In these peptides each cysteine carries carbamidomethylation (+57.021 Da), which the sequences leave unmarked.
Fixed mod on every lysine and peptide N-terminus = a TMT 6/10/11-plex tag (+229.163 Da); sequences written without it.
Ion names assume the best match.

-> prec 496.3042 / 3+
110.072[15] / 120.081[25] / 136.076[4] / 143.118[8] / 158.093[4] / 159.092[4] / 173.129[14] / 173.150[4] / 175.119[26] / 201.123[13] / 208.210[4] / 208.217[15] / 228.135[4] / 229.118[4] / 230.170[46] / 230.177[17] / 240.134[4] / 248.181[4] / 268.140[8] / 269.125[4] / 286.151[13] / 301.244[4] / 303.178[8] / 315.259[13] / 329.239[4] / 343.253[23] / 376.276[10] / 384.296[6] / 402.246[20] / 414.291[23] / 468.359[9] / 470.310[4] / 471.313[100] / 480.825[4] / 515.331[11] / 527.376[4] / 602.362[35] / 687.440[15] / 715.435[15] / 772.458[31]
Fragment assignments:
ion	m/z
y1	175.119
y2	303.178
y3	402.246
y4	515.331
y5	602.362
b1	343.253
b2	414.291
b3	471.313
b5	715.435
b6	772.458
y1-NH3	158.093
y2-NH3	286.151
a1	315.259
a5	687.440
internal LS-CO	173.129
internal LS	201.123
internal VQ	228.135
imm. F	120.081
cleaved tag	230.170
Leading candidate: IAGPFGLSLVQR (very high)
Monoisotopic mass: 1485.8870 Da | Precursor error: +2.5 ppm | Intensity explained: 76% | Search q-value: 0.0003 | Measured neutral mass: 1485.891 Da | Order not fixed by the main ion series: P4-F5

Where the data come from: Sample source (organism): Homo sapiens. Methanol/chloroform precipitation, urea lysis, LysC/trypsin digestion, C18 SepPak desalting, TMT labelling, pooling, high-pH reversed-phase fractionation (8 fractions); Q Exactive HF. Recorded for this sample: run type: fraction series; material: cells; fraction: 8. Digestion: trypsin. MS instrument: Q Exactive HF | fragmentation: HCD.